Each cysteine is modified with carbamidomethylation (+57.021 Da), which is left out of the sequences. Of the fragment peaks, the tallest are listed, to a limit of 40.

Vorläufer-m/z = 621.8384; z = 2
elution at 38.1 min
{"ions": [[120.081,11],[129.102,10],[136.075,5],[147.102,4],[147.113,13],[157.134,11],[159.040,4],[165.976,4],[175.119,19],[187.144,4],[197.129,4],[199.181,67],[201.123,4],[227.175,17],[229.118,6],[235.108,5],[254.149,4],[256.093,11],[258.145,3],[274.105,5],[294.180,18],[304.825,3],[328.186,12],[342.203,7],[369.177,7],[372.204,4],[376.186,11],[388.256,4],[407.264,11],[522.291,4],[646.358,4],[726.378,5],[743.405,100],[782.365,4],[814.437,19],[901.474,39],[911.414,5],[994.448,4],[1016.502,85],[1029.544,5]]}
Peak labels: 743.405 is y6; 1016.502 is y9; 199.181 is a2; 901.474 is y8; 814.437 is y7; 175.119 is y1; 227.175 is b2; 256.093 is DSA-H2O internal; 342.203 is b3; 229.118 is LD internal; 274.105 is DSA internal; 726.378 is y6-NH3; 372.204 is y6 2+; 201.123 is LD-CO internal; 646.358 is y5
Leading candidate: LLDSAPQTIER, probability 99%
Molecular formula: C53H91N15O19
Intensity explained: 69%
Order not fixed by the main ion series: Q7-E10

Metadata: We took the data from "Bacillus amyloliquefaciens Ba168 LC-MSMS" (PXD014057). Biological source: Bacillus amyloliquefaciens. Shotgun proteomic profiling of the secreted proteins of the biocontrol strain Bacillus amyloliquefaciens Ba168 to identify antimicrobial proteins active against apple blue mold (Penicillium expansum). A single culture supernatant protein sample was analysed; no comparative groups. Sample details: strain: Ba168 (CGMCC 6462); material: culture supernatant proteins; medium: inorganic nitrogen medium (glucose, ammonium sulfate); time: 72 h; extract: ammonium sulfate precipitate, tryptic digest. Protein cleavage by trypsin. Instrument | Q Exactive.